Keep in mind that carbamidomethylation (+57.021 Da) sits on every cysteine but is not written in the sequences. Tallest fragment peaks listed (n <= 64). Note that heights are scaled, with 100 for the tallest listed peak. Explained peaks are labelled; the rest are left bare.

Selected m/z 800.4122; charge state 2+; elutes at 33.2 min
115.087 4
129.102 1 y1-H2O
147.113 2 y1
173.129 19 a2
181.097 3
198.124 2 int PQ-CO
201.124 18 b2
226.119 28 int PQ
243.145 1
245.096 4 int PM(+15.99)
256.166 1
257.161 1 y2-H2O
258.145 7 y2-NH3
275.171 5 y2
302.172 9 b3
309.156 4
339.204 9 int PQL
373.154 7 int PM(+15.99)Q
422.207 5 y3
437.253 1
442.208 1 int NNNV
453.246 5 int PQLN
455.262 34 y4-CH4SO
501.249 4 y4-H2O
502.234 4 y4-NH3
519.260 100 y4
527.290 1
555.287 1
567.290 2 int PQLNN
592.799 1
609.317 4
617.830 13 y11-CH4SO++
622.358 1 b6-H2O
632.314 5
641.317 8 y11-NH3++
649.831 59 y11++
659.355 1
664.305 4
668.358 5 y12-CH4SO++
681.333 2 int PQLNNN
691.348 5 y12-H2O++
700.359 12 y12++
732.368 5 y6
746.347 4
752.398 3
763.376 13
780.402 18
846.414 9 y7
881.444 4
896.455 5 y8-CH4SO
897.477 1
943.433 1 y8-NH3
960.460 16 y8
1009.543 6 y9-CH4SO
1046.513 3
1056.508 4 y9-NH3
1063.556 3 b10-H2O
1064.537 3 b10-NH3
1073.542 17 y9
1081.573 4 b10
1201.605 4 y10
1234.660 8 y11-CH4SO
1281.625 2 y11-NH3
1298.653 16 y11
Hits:
#1 SLTPQLNNNVPM(+15.99)QK [firm]
Modifications: oxidation on M12 | Error: +0.8 ppm | Share of listed intensity explained: 86% | Backbone bonds with an ion: 11 of 13 | Protein: Cas scaffolding protein family member 4 (CASS4, Q9NQ75) | Order taken from the database: S1-L2, N9-V10

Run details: The sample was taken from Homo sapiens. Digestion was done with trypsin. Fragmentation by HCD.